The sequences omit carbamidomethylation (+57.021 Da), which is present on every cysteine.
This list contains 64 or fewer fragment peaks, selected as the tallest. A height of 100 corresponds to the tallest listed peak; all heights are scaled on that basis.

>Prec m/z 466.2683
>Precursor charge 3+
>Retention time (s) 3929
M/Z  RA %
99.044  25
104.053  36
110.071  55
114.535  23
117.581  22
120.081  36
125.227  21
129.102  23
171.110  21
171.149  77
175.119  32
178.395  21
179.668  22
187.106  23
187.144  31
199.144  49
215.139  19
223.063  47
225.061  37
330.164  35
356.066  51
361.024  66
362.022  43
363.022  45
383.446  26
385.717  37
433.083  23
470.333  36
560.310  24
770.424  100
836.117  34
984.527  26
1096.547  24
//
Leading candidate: VVLTDVPFHLTR - 0.90
Matched intensity: 38%
Backbone bonds with an ion: 4 of 11
Protein: Putative amino acid permease YdaO (ydaO, A0A0K2GGT7)
Protein positions: 593-604
Species: Nitrospira moscoviensis
Measured neutral mass: 1395.783 Da
Fragment annotation:
ion	m/z
immonium H	110.071
immonium F	120.081
a2	171.149
y1	175.119
b2	199.144
int LTD	330.164
y6++	385.717
y6	770.424
y8	984.527

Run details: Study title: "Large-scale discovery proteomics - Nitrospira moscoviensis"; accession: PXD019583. Sample source (organism): Nitrospira moscoviensis. Proteins were proteolysed with trypsin. Data were collected on Q Exactive.